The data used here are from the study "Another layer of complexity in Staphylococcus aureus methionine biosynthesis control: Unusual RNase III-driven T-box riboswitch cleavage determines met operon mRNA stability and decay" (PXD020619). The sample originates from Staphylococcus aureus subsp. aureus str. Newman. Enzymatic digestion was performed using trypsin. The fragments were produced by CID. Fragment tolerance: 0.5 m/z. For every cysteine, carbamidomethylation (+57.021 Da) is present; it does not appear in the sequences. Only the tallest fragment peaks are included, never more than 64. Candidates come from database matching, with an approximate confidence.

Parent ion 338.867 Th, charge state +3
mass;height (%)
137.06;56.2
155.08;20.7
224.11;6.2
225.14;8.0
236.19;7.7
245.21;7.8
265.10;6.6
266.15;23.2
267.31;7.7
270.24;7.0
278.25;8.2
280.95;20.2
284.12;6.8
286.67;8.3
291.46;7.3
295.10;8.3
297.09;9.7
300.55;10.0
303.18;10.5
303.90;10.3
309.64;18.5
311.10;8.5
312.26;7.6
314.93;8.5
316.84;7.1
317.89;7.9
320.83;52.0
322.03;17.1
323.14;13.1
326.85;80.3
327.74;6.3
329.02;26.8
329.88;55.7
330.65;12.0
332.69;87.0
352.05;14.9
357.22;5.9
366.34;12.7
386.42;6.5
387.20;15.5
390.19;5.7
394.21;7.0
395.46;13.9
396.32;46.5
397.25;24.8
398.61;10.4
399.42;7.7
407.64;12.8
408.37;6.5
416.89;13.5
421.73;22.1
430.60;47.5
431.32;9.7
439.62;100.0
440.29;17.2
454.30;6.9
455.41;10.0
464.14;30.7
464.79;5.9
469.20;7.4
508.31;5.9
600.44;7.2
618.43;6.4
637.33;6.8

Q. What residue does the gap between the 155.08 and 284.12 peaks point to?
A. gap=129.04; residue=glutamate (E); residue mass=129.04

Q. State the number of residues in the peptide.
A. Length: 8 residues.

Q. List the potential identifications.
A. {"SK[Label:13C(6)15N(2)]K[Label:13C(6)15N(2)]EELEK[Label:13C(6)15N(2)]": 0.99}

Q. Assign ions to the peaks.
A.
y1: 155.08
y2: 284.12
y6++: 396.32
y7++: 464.14
b2: 224.11
b4++: 245.21
b5: 618.43
b5++: 309.64
b6++: 366.34
b7++: 430.60
y1-H2O: 137.06
y2-H2O: 266.15

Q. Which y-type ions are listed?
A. y1, y2, y6 and y7.

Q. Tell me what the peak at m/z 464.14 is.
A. You are looking at y7++ at m/z 464.14, which corresponds to the last 7 residues (KKEELEK), charge 2+.

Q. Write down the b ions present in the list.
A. b2, b4, b5, b6 and b7.

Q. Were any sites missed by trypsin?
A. No, none.